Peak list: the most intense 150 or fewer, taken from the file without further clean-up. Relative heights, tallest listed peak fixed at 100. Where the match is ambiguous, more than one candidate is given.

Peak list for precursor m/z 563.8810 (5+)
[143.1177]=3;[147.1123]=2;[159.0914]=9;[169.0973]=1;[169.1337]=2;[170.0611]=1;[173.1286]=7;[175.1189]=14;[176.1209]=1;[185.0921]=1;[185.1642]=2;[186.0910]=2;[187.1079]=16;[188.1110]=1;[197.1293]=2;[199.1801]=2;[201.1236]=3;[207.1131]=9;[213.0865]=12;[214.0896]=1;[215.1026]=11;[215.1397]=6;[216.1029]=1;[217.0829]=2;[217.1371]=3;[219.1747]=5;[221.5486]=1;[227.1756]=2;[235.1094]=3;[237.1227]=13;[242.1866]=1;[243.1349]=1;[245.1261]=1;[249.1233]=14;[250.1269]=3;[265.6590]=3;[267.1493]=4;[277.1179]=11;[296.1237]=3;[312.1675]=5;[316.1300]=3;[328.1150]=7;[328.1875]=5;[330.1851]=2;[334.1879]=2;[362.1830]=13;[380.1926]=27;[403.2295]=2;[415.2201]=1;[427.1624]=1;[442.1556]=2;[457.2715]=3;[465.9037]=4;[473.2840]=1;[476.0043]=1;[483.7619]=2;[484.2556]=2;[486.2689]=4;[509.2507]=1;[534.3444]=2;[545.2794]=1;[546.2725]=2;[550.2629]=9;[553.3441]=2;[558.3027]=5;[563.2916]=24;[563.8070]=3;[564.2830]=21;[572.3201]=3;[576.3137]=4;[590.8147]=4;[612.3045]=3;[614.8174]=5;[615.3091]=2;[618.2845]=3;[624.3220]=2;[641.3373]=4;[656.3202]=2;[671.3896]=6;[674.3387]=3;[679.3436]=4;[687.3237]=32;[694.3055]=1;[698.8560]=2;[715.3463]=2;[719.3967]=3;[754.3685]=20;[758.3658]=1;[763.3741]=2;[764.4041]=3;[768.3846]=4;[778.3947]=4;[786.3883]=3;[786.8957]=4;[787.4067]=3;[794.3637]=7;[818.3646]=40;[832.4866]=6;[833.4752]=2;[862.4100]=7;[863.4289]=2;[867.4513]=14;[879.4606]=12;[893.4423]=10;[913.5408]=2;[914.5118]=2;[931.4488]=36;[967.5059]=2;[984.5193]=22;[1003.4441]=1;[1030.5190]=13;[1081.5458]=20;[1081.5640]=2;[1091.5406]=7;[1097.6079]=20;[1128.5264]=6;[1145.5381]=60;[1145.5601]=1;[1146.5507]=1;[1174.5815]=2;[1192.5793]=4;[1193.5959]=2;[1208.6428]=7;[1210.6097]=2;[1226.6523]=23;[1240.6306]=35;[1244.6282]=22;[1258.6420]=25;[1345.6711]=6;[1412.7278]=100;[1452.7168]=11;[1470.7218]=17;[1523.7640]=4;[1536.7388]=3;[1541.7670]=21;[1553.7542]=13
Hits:
1. ELHPVLKNPDDPDTVDVIMHM[Oxidation]LDR [very strong, 99%]
Modified residues: oxidation on M21
Elemental formula: C121H195N33O40S2
Monoisotopic mass: 2814.3681 Da
Precursor mass error: +0.2 ppm
Share of listed intensity explained: 51%
Bonds covered: 14 of 23
Organism: Homo sapiens
Fragment matches: int PV-CO = 169.1337 | int TV-CO = 173.1286 | y1 = 175.1189 | y1 iso1 = 176.1209 | int PD-CO = 185.0921 | int VD-CO = 187.1079 | int VD-CO iso1 = 188.1110 | int PV = 197.1293 | int TV = 201.1236 | int PD = 213.0865 | int PD iso1 = 214.0896 | int VD = 215.1026 | a2 = 215.1397 | int DT = 217.0829 | int LK = 242.1866 | b2 = 243.1349 | int PDD = 328.1150 | int DVI = 328.1875 | int HPV = 334.1879 | b3-H2O = 362.1830 | b3 = 380.1926 | y3 = 403.2295 | int TVDV = 415.2201 | int NPDD = 442.1556 | y4-CH4SO = 486.2689 | y4 = 550.2629 | b5-H2O = 558.3027 | b5 = 576.3137 | b6-H2O = 671.3896 | y5 = 687.3237 | y6-CH4SO = 754.3685 | b14²⁺ = 786.3883 | b14²⁺ iso1 = 786.8957 | y6 = 818.3646 | y7-CH4SO = 867.4513 | b16²⁺ = 893.4423 | b8-NH3 = 914.5118 | y7 = 931.4488 | y8 = 1030.5190 | y9-CH4SO = 1081.5458 | y9-NH3 = 1128.5264 | y9 = 1145.5381 | y9 iso1 = 1146.5507 | b11-H2O = 1240.6306 | b11 = 1258.6420 | y11 = 1345.6711 | b13-H2O = 1452.7168 | b13 = 1470.7218 | b14-H2O = 1553.7542

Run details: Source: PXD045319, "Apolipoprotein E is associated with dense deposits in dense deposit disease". The sample is from Homo sapiens. FFPE kidney sections; glomeruli laser-microdissected, heat-extracted in Tris/zwittergent, reduced (TCEP), alkylated, trypsin/LysC digested; nanoLC C18 80-min gradient, DDA on Orbitrap Exploris 480 or Q Exactive HF. Experimental condition: material: laser-microdissected glomeruli (FFPE kidney biopsy); clinical group: C3 glomerulonephritis. The digestion used trypsin.